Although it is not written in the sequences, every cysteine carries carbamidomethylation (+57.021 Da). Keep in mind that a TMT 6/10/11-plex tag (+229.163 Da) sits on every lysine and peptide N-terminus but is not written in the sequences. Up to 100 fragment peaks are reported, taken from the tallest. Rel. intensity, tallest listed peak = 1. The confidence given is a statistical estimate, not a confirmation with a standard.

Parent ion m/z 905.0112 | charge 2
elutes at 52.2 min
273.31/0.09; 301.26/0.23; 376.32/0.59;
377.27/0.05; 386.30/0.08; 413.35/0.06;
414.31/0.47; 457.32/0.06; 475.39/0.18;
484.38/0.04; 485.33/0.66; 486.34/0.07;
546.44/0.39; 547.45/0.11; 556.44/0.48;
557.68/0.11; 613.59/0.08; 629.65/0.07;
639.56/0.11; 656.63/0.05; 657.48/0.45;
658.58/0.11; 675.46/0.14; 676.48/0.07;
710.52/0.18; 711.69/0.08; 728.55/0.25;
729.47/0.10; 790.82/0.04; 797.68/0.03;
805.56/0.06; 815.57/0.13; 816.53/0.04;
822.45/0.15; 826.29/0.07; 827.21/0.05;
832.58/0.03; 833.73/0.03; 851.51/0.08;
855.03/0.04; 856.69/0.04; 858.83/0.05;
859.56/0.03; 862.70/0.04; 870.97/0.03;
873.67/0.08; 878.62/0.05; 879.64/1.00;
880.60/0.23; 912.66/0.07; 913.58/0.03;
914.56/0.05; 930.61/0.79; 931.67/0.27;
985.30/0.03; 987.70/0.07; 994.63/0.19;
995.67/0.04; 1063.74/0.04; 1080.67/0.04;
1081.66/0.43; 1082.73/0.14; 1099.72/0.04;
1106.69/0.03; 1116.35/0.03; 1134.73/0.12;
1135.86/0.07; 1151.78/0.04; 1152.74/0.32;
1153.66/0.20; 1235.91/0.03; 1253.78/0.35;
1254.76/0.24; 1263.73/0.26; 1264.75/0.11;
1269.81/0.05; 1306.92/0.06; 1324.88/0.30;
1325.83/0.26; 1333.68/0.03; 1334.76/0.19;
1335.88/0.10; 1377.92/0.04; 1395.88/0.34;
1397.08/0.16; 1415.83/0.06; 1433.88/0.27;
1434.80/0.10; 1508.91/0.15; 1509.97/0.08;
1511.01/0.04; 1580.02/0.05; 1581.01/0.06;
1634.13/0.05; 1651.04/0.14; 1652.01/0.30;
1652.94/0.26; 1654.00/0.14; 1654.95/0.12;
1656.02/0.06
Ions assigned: 376.32 y1, 475.39 y2, 546.44 y3, 675.46 y4, 822.45 y5, 879.64 y6, 994.63 y7, 1081.66 y8, 1152.74 y9, 1253.78 y10, 1324.88 y11, 1395.88 y12, 1508.91 y13, 301.26 b1, 414.31 b2, 485.33 b3, 556.44 b4, 657.48 b5, 728.55 b6, 815.57 b7, 930.61 b8, 987.70 b9, 1134.73 b10, 1263.73 b11, 1334.76 b12, 1433.88 b13, 805.56 y5-NH3, 1063.74 y8-H2O, 1377.92 y12-H2O, 639.56 b5-H2O, 710.52 b6-H2O, 797.68 b7-H2O, 912.66 b8-H2O, 1415.83 b13-H2O, 273.31 a1, 386.30 a2, 1106.69 a10, 377.27 y1 M+1, 486.34 b3 M+1, 547.45 y3 M+1, 658.58 b5 M+1, 676.48 y4 M+1, 711.69 b6-H2O M+1, 729.47 b6 M+1, 816.53 b7 M+1, 880.60 y6 M+1, 913.58 b8-H2O M+1, 931.67 b8 M+1, 995.67 y7 M+1, 1082.73 y8 M+1, 1135.86 b10 M+1, 1153.66 y9 M+1, 1254.76 y10 M+1, 1264.75 b11 M+1, 1325.83 y11 M+1, 1335.88 b12 M+1, 1434.80 b13 M+1, 1509.97 y13 M+1
Proposed peptide: ALAATASDGFEAVK, confident
Mods: only the fixed ones | Molecular formula: C75[13C]8H135N17[15N]2O25 | Mass error: -0.4 ppm | Matched intensity: 81% | Bond coverage: 13 of 13 | From protein: Uncharacterized protein (PCAL00307_LOCUS6483, A0A6S8SZR9) | Residues: 42-55 | Organism: Pelagomonas calceolata | Order taken from the database: none

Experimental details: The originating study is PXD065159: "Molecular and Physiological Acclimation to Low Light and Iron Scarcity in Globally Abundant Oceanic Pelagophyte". The specimen is from Pelagomonas calceolata. The protease used was trypsin. Instrument used: LTQ Orbitrap Velos. Fragmentation used: CID. The fragment scans are low resolution (about ±0.5 m/z).